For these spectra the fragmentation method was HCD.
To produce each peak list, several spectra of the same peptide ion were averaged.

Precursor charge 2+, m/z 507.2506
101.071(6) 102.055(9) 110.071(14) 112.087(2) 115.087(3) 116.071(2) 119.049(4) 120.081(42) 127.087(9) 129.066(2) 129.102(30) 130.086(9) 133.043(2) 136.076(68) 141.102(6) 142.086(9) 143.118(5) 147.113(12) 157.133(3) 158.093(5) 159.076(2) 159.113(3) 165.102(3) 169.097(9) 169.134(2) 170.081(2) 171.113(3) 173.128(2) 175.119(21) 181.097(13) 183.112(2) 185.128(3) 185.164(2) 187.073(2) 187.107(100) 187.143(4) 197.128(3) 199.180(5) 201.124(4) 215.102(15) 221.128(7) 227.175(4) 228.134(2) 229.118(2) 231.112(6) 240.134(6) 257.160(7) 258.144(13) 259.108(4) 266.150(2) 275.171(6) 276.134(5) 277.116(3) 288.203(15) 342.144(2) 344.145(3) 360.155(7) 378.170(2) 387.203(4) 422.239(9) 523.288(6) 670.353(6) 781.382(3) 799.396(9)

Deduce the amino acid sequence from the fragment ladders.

For precursor m/z 507.2506 and charge 2+: neutral mass 1012.487 Da.

y series from the C-terminal end, starting value H2O + H+ (19.018):
y1 147.113: +128.095 = K
y2 275.171: +128.058 = Q
y3 422.239: +147.068 = F
y4 523.288: +101.049 = T
y5 670.353: +147.065 = F
y6 799.396: +129.043 = E
From the end of the y ladder to the whole peptide (MH+): 214.10 = maybe D + V; order not shown

We read the b series from the N-terminus, starting from a proton (1.007):
b2 215.102: +214.095 = maybe D + V; order not shown
b3 344.145: +129.043 = E

Combined: [214.095]EFTFQK. These steps give only the mass of each gap.

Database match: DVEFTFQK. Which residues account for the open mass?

214.095 Da is DV, whose residues add up to 214.095.
Peptide mass: 1012.487 Da (calculated).

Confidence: almost certain
What each peak is:
immonium Q: 101.071
immonium E: 102.055
immonium F: 120.081
y1-18: 129.102
y1-17: 130.086
y1: 147.113
a2: 187.107
internal-VE-28: 201.124
b2: 215.102
internal-VE: 229.118
y2-18: 257.160
y2-17: 258.144
internal-EF-18: 259.108
y2: 275.171
internal-FQ: 276.134
internal-EF: 277.116
b3: 344.145
internal-EFT-18: 360.155
internal-EFT: 378.170
y3: 422.239
y4: 523.288
y5: 670.353
y6-18: 781.382
y6: 799.396